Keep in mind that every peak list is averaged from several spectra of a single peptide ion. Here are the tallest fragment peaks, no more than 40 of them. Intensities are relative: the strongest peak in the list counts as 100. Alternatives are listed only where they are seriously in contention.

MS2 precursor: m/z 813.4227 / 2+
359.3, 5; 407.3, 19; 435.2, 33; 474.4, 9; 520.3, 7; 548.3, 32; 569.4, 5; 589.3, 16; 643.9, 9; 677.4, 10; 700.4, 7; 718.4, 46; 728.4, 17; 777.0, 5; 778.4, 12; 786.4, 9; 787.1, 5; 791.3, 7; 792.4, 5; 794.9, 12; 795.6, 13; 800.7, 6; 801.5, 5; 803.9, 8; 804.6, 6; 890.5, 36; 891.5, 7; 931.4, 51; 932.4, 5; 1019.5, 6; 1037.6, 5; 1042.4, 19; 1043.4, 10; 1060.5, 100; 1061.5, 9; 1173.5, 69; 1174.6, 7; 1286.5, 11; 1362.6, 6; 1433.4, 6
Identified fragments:
359.3  y3
474.4  y4
589.3  y5
718.4  y6
931.4  y8
1060.5  y9
1173.5  y10
1286.5  y11
643.9  y11++
1037.6  b9
1042.4  y9-H2O
435.2  b4-H2O
548.3  b5-H2O
677.4  b6-H2O
791.3  b7-H2O
890.5  b8-H2O
1019.5  b9-H2O
1362.6  b12-H2O
804.6  parent-H2O++
932.4  y8 M+1
1043.4  y9-H2O M+1
1061.5  y9 M+1
1174.6  y10 M+1
Potential peptides:
1) EPIIIENVEDDLAR [almost certain, 99%]
Modifications: none; Backbone bonds with an ion: 8 of 13; Order taken from the database: E1-I3, N7-V8, L12-R14

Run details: Source species: Schizosaccharomyces pombe. For these spectra the fragmentation method was CID. Fragment m/z values are accurate only to about 0.5.